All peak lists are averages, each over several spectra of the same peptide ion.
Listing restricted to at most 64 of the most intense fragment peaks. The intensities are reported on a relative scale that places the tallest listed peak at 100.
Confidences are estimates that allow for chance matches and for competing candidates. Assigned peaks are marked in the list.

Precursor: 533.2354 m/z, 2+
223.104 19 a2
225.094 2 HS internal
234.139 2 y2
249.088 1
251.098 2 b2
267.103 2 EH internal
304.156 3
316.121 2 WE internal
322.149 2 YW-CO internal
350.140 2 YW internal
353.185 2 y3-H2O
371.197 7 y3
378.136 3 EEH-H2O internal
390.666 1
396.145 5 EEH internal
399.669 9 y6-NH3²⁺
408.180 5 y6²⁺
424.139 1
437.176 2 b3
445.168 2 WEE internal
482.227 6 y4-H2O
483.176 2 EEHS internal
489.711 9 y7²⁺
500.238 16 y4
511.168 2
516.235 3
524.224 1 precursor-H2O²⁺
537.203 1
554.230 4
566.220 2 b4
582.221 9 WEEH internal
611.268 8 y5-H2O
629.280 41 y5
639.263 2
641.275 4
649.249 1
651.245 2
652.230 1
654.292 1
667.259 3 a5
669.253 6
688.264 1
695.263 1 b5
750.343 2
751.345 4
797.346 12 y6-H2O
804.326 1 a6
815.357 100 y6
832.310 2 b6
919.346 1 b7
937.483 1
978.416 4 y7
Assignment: SYWEEHSK, probability 0.99
Modified residues: none
Elemental formula: C48H64N12O16
Monoisotopic mass: 1064.4563 Da
Residues whose order the peaks leave open: none

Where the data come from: Organism: Zea mays. For these spectra the fragmentation method was CID.